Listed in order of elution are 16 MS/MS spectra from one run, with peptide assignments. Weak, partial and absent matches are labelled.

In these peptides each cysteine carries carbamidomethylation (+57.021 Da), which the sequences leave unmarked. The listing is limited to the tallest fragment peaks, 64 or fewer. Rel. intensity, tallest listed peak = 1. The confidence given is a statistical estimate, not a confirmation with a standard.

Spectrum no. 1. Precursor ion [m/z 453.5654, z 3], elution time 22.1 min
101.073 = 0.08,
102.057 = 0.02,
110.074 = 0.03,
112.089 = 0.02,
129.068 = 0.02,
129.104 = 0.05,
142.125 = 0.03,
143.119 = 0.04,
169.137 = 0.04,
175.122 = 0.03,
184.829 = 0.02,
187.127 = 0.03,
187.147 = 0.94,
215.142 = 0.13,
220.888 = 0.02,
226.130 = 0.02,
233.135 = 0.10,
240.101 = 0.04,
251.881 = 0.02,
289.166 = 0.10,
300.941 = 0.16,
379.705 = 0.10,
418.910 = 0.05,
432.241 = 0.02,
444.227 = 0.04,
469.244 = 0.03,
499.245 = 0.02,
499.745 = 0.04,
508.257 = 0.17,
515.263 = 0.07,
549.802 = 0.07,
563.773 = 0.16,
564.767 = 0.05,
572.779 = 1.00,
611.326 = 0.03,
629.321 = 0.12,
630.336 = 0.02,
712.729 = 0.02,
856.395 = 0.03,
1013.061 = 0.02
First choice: TIEQESRPENR, probability 0.99
Interpreted peaks: 175.122 y1 | 289.166 y2 | 515.263 y4 | 379.705 y6 2+ | 444.227 y7 2+ | 508.257 y8 2+ | 572.779 y9 2+ | 629.321 y10 2+ | 215.142 b2 | 499.745 y8-NH3 2+ | 563.773 y9-H2O 2+ | 187.147 a2 | 101.073 Q immonium | 102.057 E immonium | 112.089 R-NH3 immonium

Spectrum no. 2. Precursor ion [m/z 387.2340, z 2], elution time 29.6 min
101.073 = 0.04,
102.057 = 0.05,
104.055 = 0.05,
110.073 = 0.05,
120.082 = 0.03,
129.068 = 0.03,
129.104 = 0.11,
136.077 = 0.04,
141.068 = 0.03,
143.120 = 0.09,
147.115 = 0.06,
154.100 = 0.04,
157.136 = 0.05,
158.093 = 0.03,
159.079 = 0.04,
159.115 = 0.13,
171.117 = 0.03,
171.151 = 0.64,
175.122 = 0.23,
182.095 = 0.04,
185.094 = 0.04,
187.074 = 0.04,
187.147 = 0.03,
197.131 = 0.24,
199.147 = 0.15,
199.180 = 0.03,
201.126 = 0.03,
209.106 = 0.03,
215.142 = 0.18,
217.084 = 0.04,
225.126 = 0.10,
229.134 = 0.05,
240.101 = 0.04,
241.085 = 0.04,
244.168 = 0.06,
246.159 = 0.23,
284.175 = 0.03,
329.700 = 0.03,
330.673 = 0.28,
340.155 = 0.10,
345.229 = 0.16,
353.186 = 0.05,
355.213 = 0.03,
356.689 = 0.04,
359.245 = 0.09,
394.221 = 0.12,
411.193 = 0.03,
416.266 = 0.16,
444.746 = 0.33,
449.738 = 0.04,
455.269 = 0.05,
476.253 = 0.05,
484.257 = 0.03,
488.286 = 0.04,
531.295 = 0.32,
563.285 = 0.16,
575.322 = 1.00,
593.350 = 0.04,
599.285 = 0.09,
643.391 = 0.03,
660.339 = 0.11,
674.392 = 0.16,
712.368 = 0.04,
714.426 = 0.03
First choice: VVSELAR, probability 0.98
Interpreted peaks: 175.122 y1 | 246.159 y2 | 359.245 y3 | 488.286 y4 | 575.322 y5 | 674.392 y6 | 199.147 b2 | 158.093 y1-NH3 | 229.134 y2-NH3 | 171.151 a2 | 102.057 E immonium

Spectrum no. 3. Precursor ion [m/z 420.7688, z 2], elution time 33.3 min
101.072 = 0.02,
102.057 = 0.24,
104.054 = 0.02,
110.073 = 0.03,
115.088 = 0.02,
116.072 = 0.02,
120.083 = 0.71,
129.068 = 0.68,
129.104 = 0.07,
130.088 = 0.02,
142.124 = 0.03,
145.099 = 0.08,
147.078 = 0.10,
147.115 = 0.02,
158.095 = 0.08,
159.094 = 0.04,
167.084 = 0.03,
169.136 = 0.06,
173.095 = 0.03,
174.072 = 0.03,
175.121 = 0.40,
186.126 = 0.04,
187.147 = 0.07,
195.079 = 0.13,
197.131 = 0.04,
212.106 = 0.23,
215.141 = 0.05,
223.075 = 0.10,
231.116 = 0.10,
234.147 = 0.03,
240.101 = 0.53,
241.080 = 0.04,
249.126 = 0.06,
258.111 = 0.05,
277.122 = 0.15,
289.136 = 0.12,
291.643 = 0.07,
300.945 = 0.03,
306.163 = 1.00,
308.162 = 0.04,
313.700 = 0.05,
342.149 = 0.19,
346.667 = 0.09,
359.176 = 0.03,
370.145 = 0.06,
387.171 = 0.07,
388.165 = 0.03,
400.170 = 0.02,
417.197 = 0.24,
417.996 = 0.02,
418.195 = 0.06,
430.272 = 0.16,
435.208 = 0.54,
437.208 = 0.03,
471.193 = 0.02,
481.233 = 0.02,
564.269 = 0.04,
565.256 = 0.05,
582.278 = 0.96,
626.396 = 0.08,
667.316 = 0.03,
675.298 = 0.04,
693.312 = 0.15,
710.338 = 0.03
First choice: LTPVPVSK, probability 0.45
Interpreted peaks: 147.115 y1 | 234.147 y2 | 430.272 y4 | 626.396 y6 | 313.700 y6 2+ | 215.141 b2 | 129.104 y1-H2O | 130.088 y1-NH3 | 197.131 b2-H2O | 187.147 a2

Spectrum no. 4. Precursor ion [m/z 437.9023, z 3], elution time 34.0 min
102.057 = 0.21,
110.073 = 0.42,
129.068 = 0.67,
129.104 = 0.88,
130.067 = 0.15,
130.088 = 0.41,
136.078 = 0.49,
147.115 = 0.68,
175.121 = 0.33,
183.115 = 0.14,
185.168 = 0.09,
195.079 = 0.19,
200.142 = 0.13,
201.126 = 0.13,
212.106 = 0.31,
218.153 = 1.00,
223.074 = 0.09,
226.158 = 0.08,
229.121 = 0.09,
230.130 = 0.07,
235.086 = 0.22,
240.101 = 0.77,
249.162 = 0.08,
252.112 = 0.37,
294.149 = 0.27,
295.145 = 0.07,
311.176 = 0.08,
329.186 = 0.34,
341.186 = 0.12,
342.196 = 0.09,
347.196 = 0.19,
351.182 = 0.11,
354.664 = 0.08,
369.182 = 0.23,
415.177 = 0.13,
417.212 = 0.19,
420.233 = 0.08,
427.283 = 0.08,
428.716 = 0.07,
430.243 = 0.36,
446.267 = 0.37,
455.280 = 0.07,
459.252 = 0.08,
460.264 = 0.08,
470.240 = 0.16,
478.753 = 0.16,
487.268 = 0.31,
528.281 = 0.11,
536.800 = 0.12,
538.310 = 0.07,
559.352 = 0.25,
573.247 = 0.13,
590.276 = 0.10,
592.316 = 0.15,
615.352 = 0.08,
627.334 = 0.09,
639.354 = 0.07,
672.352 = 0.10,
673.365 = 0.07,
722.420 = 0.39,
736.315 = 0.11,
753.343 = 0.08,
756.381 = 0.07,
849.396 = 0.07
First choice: YM(+15.99)TRQGVLEAK, probability 0.80
Interpreted peaks: 147.115 y1 | 218.153 y2 | 347.196 y3 | 559.352 y5 | 753.343 b6 | 129.104 y1-H2O | 130.088 y1-NH3 | 200.142 y2-H2O | 201.126 y2-NH3 | 329.186 y3-H2O | 736.315 b6-NH3 | 102.057 E immonium | 136.078 Y immonium

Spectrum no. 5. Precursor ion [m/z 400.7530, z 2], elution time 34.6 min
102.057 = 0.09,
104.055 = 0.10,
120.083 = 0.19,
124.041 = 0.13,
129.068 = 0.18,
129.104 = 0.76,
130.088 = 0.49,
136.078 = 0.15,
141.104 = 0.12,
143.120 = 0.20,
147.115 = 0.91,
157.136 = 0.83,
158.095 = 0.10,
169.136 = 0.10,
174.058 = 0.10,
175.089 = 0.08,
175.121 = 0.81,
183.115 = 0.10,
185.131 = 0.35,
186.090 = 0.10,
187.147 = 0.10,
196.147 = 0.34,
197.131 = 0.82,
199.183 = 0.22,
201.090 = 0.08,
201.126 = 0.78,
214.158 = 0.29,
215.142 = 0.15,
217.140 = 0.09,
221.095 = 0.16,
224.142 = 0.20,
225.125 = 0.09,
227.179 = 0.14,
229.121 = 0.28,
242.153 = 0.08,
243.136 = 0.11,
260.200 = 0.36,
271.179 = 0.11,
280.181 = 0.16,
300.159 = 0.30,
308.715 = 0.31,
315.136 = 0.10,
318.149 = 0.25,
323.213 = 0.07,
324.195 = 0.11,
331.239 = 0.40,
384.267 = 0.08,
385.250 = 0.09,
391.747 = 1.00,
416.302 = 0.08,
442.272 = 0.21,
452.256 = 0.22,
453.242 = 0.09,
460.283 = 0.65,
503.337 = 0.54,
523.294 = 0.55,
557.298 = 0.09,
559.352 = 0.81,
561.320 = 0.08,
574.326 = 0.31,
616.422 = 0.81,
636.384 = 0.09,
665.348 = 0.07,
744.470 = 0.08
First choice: QIVEAIK, probability 0.90
Interpreted peaks: 147.115 y1 | 260.200 y2 | 331.239 y3 | 460.283 y4 | 559.352 y5 | 280.181 y5 2+ | 242.153 b2 | 129.104 y1-H2O | 130.088 y1-NH3 | 442.272 y4-H2O | 224.142 b2-H2O | 225.125 b2-NH3 | 323.213 b3-H2O | 324.195 b3-NH3 | 452.256 b4-H2O | 453.242 b4-NH3 | 523.294 b5-H2O | 636.384 b6-H2O | 214.158 a2 | 391.747 prec-H2O 2+ | 300.159 internal VEA | 102.057 E immonium
Further peaks fit a co-eluting peptide: AIISLKR [z=2] - 175.121 y1 | 185.131 b2 | 385.250 b4 | 416.302 y3 | 503.337 y4 | 616.422 y5

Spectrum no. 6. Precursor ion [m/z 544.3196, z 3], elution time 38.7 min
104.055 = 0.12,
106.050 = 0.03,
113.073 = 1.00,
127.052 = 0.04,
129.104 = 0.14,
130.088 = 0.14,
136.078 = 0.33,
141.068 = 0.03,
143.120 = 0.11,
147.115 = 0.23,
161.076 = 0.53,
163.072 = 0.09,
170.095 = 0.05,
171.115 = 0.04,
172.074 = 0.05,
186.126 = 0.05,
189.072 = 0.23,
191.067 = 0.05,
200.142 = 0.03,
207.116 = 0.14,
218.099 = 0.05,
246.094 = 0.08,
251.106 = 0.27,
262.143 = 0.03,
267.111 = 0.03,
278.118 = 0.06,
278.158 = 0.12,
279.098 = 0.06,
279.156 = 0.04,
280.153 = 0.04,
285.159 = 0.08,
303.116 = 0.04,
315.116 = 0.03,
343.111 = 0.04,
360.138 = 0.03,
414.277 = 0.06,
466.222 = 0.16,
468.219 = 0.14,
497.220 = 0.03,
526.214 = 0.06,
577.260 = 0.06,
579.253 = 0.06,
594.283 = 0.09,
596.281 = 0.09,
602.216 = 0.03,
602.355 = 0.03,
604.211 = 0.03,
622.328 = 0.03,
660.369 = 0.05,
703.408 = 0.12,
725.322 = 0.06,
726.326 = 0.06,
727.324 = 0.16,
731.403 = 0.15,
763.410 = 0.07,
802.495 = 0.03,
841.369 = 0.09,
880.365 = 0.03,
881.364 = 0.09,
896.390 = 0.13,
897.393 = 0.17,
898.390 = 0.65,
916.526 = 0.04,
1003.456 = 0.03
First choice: no peptide assigned

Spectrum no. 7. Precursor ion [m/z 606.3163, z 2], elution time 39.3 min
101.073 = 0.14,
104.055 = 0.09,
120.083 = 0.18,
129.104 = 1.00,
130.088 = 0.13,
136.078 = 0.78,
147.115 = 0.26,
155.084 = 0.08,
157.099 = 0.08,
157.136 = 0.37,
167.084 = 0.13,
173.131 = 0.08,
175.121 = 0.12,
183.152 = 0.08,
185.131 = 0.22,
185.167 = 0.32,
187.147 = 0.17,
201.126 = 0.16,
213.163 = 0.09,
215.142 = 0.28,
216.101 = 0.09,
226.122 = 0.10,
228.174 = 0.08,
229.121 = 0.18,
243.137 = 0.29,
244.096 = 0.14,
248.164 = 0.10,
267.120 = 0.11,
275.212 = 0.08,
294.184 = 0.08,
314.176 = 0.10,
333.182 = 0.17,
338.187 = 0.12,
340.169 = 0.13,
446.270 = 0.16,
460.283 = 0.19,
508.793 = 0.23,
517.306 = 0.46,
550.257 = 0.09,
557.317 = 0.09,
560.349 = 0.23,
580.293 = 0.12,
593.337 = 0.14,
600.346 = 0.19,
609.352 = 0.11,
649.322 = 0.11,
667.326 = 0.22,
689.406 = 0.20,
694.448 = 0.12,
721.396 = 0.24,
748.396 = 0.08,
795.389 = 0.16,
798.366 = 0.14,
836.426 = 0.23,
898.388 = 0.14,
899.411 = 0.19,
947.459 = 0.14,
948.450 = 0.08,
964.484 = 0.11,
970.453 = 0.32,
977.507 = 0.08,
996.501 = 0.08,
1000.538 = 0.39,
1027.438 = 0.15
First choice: unknown

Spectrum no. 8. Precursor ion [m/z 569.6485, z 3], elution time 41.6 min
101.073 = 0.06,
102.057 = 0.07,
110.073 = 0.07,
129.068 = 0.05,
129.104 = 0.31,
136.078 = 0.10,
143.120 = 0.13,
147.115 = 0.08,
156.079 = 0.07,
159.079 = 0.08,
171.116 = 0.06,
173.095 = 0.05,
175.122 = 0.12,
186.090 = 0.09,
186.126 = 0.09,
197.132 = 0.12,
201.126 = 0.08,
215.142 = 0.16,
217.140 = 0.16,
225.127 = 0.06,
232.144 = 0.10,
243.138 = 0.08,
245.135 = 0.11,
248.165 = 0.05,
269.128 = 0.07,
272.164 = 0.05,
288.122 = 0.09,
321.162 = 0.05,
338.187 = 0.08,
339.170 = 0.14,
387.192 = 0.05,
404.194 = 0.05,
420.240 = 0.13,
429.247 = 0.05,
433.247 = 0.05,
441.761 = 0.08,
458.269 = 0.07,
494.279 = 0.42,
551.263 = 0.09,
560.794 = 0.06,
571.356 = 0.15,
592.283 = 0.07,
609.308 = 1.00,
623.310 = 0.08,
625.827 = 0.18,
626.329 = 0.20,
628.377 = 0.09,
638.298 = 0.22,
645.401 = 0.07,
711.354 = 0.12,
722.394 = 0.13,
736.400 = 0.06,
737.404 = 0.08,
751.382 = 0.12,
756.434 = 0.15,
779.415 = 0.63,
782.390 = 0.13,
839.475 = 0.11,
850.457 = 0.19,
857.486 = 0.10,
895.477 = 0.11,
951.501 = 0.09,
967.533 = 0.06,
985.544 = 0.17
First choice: unidentified

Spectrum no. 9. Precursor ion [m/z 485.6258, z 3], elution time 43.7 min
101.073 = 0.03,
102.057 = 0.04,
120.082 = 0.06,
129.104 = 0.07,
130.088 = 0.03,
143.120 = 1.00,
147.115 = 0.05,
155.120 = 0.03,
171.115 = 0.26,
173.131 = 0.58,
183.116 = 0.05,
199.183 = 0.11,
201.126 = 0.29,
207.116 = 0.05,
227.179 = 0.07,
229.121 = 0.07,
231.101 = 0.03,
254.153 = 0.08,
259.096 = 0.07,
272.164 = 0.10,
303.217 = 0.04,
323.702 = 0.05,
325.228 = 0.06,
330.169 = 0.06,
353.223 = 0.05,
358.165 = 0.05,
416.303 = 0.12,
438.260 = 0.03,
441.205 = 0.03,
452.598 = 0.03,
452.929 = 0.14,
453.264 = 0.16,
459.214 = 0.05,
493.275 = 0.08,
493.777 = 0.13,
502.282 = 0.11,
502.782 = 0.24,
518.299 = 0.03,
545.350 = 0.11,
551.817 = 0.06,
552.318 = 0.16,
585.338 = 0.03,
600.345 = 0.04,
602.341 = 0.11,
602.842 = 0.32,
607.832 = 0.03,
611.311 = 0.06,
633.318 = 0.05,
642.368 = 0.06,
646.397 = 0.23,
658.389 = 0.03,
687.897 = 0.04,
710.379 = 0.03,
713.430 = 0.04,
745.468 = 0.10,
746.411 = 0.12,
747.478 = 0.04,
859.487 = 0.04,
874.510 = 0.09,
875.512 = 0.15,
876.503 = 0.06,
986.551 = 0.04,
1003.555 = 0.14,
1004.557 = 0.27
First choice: VNLSQPAVTERIK, probability 0.70
Interpreted peaks: 147.115 y1 | 416.303 y3 | 545.350 y4 | 646.397 y5 | 323.702 y5 2+ | 745.468 y6 | 452.598 y12 3+ | 129.104 y1-H2O | 130.088 y1-NH3 | 101.073 Q immonium | 102.057 E immonium

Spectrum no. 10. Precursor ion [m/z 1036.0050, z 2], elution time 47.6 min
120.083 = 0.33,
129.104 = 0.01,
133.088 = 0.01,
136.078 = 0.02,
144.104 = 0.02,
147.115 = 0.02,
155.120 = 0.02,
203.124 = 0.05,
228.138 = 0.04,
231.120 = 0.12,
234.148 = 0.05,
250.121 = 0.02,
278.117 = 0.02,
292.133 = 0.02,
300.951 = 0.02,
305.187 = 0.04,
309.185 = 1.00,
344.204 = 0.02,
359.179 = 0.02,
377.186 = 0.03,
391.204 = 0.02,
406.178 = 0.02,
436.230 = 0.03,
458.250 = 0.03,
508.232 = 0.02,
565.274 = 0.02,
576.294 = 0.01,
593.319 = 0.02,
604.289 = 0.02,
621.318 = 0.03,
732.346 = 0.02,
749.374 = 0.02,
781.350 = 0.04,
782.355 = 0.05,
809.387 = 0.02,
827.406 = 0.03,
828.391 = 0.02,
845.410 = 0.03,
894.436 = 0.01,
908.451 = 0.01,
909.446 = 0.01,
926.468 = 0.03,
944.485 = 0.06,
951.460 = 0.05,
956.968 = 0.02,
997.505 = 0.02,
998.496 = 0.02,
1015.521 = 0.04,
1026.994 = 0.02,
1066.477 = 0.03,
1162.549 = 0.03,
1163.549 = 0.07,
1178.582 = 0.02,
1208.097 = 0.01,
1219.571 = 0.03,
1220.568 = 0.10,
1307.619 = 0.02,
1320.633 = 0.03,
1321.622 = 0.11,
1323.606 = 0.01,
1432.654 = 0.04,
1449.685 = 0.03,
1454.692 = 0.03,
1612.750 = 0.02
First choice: VMINYQTSPSGLSEQMASK, probability 0.90
Interpreted peaks: 147.115 y1 | 234.148 y2 | 305.187 y3 | 436.230 y4 | 231.120 b2 | 344.204 b3 | 458.250 b4 | 621.318 b5 | 749.374 b6 | 129.104 y1-H2O | 604.289 b5-NH3 | 732.346 b6-NH3 | 203.124 a2 | 593.319 a5 | 136.078 Y immonium

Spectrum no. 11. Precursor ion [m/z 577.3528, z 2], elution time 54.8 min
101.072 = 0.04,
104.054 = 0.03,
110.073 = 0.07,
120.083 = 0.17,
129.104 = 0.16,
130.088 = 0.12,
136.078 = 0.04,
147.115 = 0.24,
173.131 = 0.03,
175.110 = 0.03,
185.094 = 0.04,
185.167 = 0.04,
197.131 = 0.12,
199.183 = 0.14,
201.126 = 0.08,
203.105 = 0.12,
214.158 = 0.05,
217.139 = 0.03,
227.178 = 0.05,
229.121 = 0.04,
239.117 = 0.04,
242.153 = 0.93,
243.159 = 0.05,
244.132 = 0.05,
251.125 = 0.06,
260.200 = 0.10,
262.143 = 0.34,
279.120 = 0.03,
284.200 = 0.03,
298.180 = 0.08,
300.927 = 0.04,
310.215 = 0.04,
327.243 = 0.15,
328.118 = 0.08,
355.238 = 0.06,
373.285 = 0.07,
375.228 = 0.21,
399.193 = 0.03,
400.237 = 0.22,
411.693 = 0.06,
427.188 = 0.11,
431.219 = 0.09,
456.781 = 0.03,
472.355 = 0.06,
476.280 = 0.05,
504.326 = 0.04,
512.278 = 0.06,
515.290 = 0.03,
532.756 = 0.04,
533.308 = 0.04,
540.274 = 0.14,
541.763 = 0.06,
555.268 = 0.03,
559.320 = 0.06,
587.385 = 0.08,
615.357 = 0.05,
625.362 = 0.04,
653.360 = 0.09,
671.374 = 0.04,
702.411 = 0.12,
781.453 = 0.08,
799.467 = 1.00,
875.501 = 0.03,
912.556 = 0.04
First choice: unknown

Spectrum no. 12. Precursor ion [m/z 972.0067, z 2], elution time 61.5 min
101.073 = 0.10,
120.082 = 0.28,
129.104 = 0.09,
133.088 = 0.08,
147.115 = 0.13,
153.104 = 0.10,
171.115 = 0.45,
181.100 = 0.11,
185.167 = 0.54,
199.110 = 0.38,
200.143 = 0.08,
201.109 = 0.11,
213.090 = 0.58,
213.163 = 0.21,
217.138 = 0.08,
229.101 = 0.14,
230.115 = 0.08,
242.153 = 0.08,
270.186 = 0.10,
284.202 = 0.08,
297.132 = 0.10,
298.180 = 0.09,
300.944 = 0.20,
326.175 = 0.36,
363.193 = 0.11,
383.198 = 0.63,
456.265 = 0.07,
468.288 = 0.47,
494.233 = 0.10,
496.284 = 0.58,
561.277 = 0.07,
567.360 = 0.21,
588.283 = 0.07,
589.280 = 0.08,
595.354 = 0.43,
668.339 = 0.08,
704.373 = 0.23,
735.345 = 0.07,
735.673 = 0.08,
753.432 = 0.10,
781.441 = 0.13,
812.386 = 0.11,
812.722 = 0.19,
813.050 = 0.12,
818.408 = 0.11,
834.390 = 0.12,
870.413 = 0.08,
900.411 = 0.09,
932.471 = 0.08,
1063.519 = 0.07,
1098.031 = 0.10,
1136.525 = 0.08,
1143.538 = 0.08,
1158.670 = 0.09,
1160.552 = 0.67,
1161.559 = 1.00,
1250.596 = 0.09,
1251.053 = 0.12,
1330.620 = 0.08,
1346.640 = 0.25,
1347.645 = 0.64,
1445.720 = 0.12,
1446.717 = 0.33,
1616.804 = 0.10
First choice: unidentified

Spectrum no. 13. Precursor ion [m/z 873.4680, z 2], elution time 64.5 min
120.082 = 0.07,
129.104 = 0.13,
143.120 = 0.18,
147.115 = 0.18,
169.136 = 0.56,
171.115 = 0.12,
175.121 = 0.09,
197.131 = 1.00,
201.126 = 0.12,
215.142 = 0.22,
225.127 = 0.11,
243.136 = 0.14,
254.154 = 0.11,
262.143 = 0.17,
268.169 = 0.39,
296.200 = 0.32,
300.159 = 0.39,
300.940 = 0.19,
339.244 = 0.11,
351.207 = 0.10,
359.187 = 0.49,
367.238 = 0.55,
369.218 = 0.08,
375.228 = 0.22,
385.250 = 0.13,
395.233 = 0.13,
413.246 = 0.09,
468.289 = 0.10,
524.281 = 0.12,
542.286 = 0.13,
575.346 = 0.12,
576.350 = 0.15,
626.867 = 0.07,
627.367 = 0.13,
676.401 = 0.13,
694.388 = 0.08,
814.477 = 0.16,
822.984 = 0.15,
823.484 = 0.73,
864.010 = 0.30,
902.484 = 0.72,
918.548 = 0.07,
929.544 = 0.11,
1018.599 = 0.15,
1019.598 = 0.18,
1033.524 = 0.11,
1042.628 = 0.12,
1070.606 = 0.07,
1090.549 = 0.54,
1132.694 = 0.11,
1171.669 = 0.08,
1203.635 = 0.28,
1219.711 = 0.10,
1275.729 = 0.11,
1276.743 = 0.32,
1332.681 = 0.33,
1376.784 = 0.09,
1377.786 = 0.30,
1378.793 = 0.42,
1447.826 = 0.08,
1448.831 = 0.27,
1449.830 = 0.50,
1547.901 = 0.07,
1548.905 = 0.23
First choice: unidentified

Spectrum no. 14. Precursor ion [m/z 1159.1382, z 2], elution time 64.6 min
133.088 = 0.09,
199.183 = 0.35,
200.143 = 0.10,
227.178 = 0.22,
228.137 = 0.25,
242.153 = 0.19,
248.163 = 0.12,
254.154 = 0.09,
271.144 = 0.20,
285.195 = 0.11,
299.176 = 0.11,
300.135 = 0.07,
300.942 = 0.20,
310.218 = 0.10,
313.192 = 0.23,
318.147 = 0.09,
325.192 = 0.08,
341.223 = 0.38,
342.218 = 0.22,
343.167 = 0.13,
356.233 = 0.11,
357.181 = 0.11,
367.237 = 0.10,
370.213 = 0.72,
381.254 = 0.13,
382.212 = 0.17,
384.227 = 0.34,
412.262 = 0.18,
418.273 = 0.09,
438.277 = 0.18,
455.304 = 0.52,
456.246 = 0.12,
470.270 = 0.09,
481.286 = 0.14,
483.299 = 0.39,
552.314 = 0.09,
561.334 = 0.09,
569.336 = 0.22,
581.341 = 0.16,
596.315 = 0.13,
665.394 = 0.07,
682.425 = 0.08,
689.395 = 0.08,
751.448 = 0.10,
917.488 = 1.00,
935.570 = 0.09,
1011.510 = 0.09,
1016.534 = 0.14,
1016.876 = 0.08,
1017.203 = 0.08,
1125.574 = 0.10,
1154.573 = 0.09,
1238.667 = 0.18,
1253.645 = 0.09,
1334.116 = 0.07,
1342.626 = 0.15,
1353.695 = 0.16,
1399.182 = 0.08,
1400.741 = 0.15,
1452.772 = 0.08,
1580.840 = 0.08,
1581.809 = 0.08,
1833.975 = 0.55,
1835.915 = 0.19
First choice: no peptide assigned

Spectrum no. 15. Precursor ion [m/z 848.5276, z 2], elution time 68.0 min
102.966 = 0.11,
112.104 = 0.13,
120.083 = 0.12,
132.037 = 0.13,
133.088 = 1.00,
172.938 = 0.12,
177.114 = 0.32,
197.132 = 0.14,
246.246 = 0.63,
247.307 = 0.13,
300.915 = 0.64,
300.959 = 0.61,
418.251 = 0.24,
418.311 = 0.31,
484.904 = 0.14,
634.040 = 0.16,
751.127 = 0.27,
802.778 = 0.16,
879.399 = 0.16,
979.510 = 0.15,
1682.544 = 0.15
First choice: not identified

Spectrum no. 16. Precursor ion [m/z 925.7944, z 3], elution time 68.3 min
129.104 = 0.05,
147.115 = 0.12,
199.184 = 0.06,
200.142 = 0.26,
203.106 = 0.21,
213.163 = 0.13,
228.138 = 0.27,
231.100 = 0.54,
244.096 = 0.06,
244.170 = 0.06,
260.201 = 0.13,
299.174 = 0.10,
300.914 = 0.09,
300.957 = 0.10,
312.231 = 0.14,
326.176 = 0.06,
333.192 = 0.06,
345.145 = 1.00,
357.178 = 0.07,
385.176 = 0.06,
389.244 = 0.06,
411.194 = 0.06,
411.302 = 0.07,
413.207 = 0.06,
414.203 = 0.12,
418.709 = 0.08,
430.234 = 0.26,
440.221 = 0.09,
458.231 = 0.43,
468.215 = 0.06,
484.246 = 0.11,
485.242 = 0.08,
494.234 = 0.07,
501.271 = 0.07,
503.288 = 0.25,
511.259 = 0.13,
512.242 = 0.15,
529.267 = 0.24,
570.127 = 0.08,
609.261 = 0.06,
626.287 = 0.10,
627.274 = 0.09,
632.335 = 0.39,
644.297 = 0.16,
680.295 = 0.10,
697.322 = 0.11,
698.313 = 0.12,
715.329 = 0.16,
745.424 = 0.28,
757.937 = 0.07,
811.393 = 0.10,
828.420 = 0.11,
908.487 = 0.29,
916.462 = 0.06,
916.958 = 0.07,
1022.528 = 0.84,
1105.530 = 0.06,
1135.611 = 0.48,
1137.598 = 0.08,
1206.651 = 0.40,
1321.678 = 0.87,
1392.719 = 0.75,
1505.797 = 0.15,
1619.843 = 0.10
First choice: no peptide assigned

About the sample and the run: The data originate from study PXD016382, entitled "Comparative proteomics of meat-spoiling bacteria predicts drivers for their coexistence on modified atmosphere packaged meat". Sample conditions: material: bacterial cells; medium: meat simulation medium; time: exponential growth phase. The protease here was trypsin. Setup: Q Exactive HF-X, HCD.